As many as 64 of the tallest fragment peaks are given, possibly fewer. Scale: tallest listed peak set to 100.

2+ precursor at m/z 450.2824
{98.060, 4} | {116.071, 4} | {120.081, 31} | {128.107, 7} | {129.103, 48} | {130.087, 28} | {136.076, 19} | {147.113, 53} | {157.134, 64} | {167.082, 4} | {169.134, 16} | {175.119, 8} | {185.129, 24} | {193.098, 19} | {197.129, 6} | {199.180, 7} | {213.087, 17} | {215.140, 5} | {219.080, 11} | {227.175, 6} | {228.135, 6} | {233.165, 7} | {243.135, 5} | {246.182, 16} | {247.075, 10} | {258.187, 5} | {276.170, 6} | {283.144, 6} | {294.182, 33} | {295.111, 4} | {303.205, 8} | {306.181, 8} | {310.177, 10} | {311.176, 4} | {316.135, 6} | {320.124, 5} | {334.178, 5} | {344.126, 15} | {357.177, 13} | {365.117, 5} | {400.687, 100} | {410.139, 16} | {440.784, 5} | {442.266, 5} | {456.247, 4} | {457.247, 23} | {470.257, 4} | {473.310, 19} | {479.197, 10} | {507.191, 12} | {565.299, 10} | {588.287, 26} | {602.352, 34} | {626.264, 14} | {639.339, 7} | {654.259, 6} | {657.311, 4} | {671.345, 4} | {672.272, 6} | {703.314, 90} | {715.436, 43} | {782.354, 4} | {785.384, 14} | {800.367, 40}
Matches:
1. ALIEGGIVK (0.99)
Modified residues: none
Precursor neutral mass: 898.550 Da
Assigned peaks: 129.103 is y1-H2O+ | 130.087 is y1-NH3+ | 147.113 is y1+ | 157.134 is a2+ | 185.129 is b2+ | 228.135 is internal GGI | 246.182 is y2+ | 357.177 is internal IEGG | 473.310 is y5+ | 602.352 is y6+ | 715.436 is y7+

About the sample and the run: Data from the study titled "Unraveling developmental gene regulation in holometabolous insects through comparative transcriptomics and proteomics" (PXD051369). The sample was taken from Bombyx mori. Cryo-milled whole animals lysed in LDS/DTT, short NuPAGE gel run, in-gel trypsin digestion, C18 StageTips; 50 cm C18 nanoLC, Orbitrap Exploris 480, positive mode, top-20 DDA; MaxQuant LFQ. Experimental condition: material: whole animal; time: pupa, day 3 post-pupation; stage: pupa. Protein digestion was performed with trypsin. These are HCD spectra acquired on Orbitrap Exploris 480.